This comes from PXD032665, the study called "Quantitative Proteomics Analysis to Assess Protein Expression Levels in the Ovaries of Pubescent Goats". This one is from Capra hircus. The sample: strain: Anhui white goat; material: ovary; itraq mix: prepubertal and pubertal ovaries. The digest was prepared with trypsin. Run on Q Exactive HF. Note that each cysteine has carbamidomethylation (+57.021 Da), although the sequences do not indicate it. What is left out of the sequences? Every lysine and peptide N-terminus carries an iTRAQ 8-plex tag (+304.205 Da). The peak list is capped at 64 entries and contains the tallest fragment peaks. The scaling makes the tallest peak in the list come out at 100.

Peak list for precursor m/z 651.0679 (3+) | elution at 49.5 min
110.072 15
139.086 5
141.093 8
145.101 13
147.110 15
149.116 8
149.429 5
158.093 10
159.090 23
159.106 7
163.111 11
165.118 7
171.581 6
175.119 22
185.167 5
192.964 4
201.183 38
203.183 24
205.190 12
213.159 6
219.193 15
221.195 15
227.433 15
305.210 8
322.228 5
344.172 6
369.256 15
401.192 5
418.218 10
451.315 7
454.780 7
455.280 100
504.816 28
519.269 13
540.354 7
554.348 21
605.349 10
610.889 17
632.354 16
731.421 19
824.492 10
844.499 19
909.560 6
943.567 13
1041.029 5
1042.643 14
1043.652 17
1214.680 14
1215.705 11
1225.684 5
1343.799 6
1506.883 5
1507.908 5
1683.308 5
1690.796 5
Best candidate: KGDVVIVLTGWR
Assignment confidence: very strong, 99%
Other possibilities: none
Modified residues: only the fixed ones
Elemental formula: C76[13C]14H151N23[15N]2O22
Error: -2.9 ppm
Intensity explained: 56%
Protein match: Pyruvate kinase (PKM, A0A452ET82)
Residues: 505-516
Taxon: Capra hircus
Residues whose order the peaks leave open: G2-D3, G10-W11
Peak labels: 455.280 (b3^2), 504.816 (b4^2), 159.090 (imm. W), 175.119 (y1), 554.348 (b5^2), 731.421 (y6), 844.499 (y7), 1043.652 (y9 iso1), 610.889 (b6^2), 632.354 (y5), 369.256 (b1^2), 1042.643 (y9), 1214.680 (y11), 519.269 (y4), 943.567 (y8), 418.218 (y3), 158.093 (y1-17), 305.210 (whole tag), 344.172 (y2-17), 909.560 (b3), 213.159 (int. VI), 401.192 (y3-17)